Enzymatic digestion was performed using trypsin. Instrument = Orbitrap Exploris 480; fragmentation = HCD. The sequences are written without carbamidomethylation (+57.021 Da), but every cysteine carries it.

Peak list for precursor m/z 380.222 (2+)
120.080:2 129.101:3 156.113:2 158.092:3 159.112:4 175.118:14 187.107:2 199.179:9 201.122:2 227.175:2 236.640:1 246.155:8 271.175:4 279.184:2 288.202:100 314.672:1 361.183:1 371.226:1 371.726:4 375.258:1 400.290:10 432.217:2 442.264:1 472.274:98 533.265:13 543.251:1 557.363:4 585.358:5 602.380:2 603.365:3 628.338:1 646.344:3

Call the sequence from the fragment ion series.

Precursor: m/z 380.222; charge: 2+; neutral mass: 758.429 Da.

Series: y; read from: C-terminus; start: water plus a proton (19.018):
y1 175.118: +156.100 = R
y2 246.155: +71.037 = A
y3 361.183: +115.028 = D
y4 432.217: +71.034 = A
y5 533.265: +101.048 = T
y6 646.344: +113.079 = L/I
Intact peptide (MH+) less the final y ion: 113.09 = L/I

Matched to LLTADAR, 758.429 Da calc. The steps do not tell L from I, so the letters chosen there are not shown by the ladders.

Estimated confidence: confident
Peak annotations:
ion	m/z
y1	175.118
y5	533.265
a2	199.179
y2	246.155
y1-NH3	158.092
y6	646.344
b2	227.175
y4	432.217
y6-H2O 2+	314.672
y6-H2O	628.338
y3	361.183